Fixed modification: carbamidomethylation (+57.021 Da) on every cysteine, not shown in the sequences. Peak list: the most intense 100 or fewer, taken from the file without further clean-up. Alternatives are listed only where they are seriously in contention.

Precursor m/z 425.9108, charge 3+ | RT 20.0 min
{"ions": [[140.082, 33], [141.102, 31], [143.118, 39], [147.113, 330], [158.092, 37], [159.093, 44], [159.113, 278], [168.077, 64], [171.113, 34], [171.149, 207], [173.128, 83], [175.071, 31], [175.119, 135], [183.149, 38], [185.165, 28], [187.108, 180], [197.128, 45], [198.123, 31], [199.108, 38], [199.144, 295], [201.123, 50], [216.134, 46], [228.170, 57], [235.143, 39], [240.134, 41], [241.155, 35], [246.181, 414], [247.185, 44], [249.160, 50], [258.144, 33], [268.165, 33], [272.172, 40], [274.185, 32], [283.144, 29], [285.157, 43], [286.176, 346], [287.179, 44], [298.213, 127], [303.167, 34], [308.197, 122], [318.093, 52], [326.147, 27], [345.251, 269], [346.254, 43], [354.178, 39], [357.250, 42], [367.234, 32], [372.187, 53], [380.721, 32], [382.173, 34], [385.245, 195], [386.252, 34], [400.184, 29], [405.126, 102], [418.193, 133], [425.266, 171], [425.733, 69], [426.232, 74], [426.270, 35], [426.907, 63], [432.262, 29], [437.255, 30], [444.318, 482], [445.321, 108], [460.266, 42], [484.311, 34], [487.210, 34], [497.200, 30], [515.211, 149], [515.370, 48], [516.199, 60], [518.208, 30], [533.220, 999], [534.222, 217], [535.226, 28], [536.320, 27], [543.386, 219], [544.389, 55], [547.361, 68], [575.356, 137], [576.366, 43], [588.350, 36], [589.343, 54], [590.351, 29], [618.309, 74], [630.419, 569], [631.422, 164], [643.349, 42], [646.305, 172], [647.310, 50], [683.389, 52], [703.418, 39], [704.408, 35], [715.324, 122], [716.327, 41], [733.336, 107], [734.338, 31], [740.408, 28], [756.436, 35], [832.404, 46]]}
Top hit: KSSDDISVVVVK (0.99)
Chemical formula: C55H98N14O20 | Precursor error: +1.9 ppm | Measured neutral mass: 1274.711 Da | Order not shown by the fragments: K1-S2
Peak identities:
533.22: b5
630.42: y6
444.32: y4
246.18: y2
286.18: internal SVV
147.11: y1
199.14: internal VV
159.11: internal SV-CO
345.25: y3
543.39: y5
534.22: b5 iso1
171.15: internal VV-CO
385.25: internal SVVV
187.11: internal SV
646.31: b6
631.42: y6 iso1
515.21: b5-H2O
418.19: b4
298.21: internal VVV
715.32: b7-H2O
445.32: y4 iso1
733.34: b7
405.13: internal SSDD
173.13: y3++
618.31: a6
516.20: b5-NH3
228.17: y2-H2O
544.39: y5 iso1
318.09: internal SDD
647.31: b6 iso1
201.12: internal IS
216.13: b2
832.40: b8
247.19: y2 iso1
287.18: internal SVV iso1
346.25: y3 iso1
285.16: b3-H2O
716.33: b7-H2O iso1
199.11: b2-NH3
303.17: b3
386.25: internal SVVV iso1
268.17: internal SVV-H2O
734.34: b7 iso1
198.12: b2-H2O
175.07: internal SS
400.18: b4-H2O
535.23: b5 iso2

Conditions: Organism of origin: Arabidopsis thaliana. Sample details: strain: Columbia-0; material: germinating seeds; genotype: wild type; extract: total protein, chloroform/methanol precipitation, tryptic digest. Peptides were generated by digestion with trypsin. Precursors were fragmented using HCD; instrument: Q Exactive HF.